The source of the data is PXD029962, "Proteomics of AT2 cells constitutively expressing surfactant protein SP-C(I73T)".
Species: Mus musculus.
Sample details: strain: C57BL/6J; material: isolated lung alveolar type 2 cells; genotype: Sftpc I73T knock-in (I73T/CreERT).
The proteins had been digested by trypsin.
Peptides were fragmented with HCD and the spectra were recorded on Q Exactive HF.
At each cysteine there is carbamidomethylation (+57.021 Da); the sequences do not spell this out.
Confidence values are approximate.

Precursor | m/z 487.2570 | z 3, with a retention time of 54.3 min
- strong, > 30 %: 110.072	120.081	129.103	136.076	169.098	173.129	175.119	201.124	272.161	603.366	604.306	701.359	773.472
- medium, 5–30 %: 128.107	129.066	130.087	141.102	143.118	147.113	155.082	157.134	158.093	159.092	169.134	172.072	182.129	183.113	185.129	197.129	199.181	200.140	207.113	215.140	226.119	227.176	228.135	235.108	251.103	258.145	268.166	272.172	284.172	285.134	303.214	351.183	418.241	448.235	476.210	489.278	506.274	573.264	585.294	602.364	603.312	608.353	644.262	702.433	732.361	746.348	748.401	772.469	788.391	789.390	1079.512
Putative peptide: VPAIGSFSPGEDRK, probability 99%
PTMs: none
Theoretical neutral mass: 1458.7467 Da
Mass error: +1.7 ppm
Explained intensity: 28%
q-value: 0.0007
From protein: Myosin light chain kinase, smooth muscle (Mylk, Q6PDN3)
Location: 348-361
Measured neutral mass: 1458.749 Da
Annotated peaks: 120.08 -> imm. F; 129.10 -> y1-H2O; 130.09 -> y1-NH3; 147.11 -> y1; 169.13 -> a2; 197.13 -> b2; 258.15 -> internal IGS; 268.17 -> b3; 303.21 -> y2; 351.18 -> y6^2; 418.24 -> y3; 604.31 -> y5; 701.36 -> y6; 788.39 -> y7; 1079.51 -> y10
Looks chimeric with: TVAVIGGISR/2 at m/z 486.80, with 175.12 -> y1; 201.12 -> b2; 272.16 -> b3; 489.28 -> y5; 602.36 -> y6; 772.47 -> y8